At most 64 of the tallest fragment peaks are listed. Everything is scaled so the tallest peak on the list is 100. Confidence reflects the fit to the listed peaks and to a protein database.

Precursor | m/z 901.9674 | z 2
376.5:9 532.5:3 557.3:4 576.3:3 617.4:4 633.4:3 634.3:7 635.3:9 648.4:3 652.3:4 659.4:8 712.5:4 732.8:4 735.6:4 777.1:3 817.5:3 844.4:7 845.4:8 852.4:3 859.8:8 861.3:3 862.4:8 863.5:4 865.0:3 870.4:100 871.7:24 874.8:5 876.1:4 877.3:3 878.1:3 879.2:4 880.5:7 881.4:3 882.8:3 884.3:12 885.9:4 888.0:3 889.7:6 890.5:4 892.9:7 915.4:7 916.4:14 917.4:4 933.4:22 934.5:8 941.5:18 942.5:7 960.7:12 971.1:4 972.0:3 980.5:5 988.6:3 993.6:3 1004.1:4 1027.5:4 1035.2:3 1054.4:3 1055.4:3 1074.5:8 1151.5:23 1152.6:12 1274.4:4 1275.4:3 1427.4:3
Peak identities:
y1 +K(+229.16): 376.5
y4 +PAD: 659.4
y6 +PN: 870.4
y7 +A: 941.5
y9 +PL: 1151.5
y9^2+: 576.3
y10^2+ +N: 633.4
b6: 652.3
b8 +PL: 862.4
b9 +A: 933.4
y6-18: 852.4
b6-18: 634.3
b6-17: 635.3
b8-18: 844.4
b8-17: 845.4
b9-18: 915.4
b9-17: 916.4
b8 isotope: 863.5
b9-17 isotope: 917.4
b9 isotope: 934.5
y7 isotope: 942.5
y9 isotope: 1152.6
Best candidate: EGFFGNPLAPNPADK(+229.16)
Probability: 0.99
PTMs: a TMT 6/10/11-plex tag on K15 | Formula: C80[13C]4H124N19[15N]O24 | Mass error: +0.0 ppm | Intensity explained: 59% | Source protein: Laminin subunit gamma-1 (Lamc1, P02468) | Organism: Mus musculus

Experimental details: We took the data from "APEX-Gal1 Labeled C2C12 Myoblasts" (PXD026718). Sampled organism(s): Mus musculus. Experimental condition: strain: C2C12; material: myoblast cells; treatment: APEX-galectin-1 proximity labeling; extract: streptavidin enrichment of biotinylated proteins. The digestion used trypsin. The instrument in this experiment was Orbitrap Fusion; ions were fragmented by CID. The fragment scans are low resolution (about ±0.5 m/z).